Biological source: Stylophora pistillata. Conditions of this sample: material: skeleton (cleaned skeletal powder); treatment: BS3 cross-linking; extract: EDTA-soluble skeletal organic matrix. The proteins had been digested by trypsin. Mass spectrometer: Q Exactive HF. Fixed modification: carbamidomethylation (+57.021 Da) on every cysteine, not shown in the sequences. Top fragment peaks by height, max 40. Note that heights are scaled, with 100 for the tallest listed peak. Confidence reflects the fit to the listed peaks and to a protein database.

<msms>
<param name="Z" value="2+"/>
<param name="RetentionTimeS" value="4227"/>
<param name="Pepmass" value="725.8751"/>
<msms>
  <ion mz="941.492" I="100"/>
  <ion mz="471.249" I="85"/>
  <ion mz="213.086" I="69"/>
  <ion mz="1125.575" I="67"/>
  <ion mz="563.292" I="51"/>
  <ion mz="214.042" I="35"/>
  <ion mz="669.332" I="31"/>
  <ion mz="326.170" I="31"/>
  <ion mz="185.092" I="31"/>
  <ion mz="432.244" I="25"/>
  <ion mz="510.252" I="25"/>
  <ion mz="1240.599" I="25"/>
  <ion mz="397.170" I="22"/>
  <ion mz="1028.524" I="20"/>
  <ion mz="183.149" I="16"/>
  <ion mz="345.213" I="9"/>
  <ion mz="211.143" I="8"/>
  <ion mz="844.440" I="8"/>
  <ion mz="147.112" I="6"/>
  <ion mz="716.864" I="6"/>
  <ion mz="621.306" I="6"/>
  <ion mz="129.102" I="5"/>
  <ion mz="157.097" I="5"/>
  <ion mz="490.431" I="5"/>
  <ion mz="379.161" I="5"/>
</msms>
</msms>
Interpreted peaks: y1 147.112, y3 345.213, y4 432.244, y8 844.440, y9 941.492, y9++ 471.249, y10 1028.524, y11 1125.575, y11++ 563.292, y12 1240.599, y13++ 669.332, b2 211.143, b3 326.170, b5 510.252, y1-H2O 129.102, a2 183.149, prec-H2O++ 716.864, int(PS-CO) 157.097, int(PS) 185.092, int(PD) 213.086, int(PDPS) 397.170
Plausible peptides:
#1 IPDPSPPISDSPTK [firm]
Mods: none
Formula: C64H103N15O23
Theoretical neutral mass: 1449.7351 Da
Error: +0.4 ppm
Bond coverage: 9 of 13
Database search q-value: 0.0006
From protein: Frizzled-4 (Fzd4, A0A2B4SXW0)
Position in protein: 537-550